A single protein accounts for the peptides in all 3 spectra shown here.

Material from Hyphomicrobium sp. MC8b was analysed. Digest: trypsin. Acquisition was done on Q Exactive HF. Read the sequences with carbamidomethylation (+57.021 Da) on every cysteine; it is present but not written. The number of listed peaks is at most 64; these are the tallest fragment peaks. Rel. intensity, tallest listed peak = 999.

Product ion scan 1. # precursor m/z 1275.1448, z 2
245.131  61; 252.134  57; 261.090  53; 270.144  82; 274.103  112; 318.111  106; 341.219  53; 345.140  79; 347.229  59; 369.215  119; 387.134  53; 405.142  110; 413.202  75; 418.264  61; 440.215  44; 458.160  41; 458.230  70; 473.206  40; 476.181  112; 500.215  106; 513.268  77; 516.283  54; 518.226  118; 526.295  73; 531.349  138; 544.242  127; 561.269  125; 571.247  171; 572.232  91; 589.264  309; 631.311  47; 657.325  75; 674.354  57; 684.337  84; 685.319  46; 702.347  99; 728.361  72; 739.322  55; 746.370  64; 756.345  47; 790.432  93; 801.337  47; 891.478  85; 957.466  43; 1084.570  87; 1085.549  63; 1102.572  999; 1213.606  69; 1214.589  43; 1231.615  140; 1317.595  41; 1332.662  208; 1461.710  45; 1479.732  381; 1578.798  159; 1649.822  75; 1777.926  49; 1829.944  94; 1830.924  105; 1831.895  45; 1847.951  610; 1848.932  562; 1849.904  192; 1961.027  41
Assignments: y3 +SLK 347.229 | y4 +A 418.264 | y5 +L 531.349 | y8 +GSD 790.432 | y9 +T 891.478 | y11 +PN 1102.572 | y12 +E 1231.615 | y13 +T 1332.662 | y14 +F 1479.732 | y15 +V 1578.798 | y16 +A 1649.822 | y18 +PT 1847.951 | y19 +L 1961.027 | b6 589.264 | b7 +L 702.347 | y11-H2O 1084.570 | y11-NH3 1085.549 | y12-H2O 1213.606 | y12-NH3 1214.589 | y14-H2O 1461.710 | y18-NH3 1830.924 | b5-H2O 440.215 | b7-H2O 684.337 | a6 561.269 | a7 674.354 | internal ML 245.131 | internal PTA-H2O 252.134 | internal EM 261.090 | internal PTA 270.144 | internal SGE 274.103 | internal GEM 318.111 | internal ASGE 345.140 | internal PTAV 369.215 | internal SGEM 405.142 | internal PTAVF 516.283 | internal PNTGSD 572.232
ID: IASGEMLPTAVFTEPNTGSDLASLK (confidence 99%)

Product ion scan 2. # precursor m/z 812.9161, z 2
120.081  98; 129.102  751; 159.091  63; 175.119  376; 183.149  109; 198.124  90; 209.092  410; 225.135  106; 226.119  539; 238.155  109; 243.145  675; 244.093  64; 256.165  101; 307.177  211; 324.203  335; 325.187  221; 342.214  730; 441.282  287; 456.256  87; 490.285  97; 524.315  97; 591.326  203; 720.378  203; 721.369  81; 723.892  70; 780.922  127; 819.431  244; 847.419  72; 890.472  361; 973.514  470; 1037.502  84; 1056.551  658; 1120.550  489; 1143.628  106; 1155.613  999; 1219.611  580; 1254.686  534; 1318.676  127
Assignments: y1 +R 175.119 | y4 +MIA 490.285 | y5 +T 591.326 | y6 +E 720.378 | y7 +V 819.431 | y8 +A 890.472 | y9 +M[Oxidation] 1037.502 | b2 +NK 243.145 | b3 +V 342.214 | b4 +V 441.282 | y9-CH4SO 973.514 | y10-CH4SO 1120.550 | y11-CH4SO 1219.611 | y12-CH4SO 1318.676 | b2-H2O 225.135 | b2-NH3 226.119 | b3-H2O 324.203 | b3-NH3 325.187 | b5-CH4SO 524.315
ID: NKVVM[Oxidation]M[Oxidation]AVETMIAR (confidence 99%)

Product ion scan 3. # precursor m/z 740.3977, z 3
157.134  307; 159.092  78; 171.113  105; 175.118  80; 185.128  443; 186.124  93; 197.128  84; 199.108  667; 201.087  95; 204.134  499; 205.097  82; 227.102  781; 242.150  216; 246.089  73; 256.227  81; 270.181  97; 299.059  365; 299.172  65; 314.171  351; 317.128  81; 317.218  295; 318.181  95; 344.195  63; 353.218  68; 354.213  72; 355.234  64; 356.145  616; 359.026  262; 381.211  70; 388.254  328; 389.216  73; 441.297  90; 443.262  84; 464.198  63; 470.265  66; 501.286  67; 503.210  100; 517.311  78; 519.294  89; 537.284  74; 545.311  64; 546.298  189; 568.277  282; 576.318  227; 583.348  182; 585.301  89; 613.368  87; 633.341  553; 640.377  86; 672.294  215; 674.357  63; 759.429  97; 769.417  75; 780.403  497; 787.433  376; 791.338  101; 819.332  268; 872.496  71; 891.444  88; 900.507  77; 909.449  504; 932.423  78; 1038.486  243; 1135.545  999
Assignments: y2 +GK 204.134 | y3 +L 317.218 | y4 +A 388.254 | y5 +M 519.294 | y6 +G 576.318 | y7 +G 633.341 | y8 +F 780.403 | y9 +E 909.449 | y10 +E 1038.486 | y11 +P 1135.545 | y11++ 568.277 | b2 +LA 185.128 | b3 +E 314.171 | b6 +LGV 583.348 | b8 +FG 787.433 | b9 +L 900.507 | y2-H2O 186.124 | y9-H2O 891.444 | b8-H2O 769.417 | a2 157.134 | internal LG 171.113 | internal PE-CO 199.108 | internal AE 201.087 | internal FG 205.097 | internal PE 227.102 | internal GLA 242.150 | internal GGM 246.089 | internal LGV 270.181 | internal GGMA 317.128 | internal FGL 318.181 | internal GLAL 355.234 | internal PEE 356.145 | internal FGLA 389.216 | internal PEEF 503.210
ID: LAELGVFGLALPEEFGGMALGK (confidence 99%)

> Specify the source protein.
Acyl-CoA dehydrogenase domain-containing protein (HYPDE_23628, N0B796, Hyphomicrobium denitrificans).

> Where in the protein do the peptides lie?
LAELGVFGLALPEEFGGMALGK (213-234), IASGEMLPTAVFTEPNTGSDLASLK (281-305), NKVVMMAVETMIAR (460-473).

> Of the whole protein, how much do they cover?
They cover 61 of 559 residues (11%).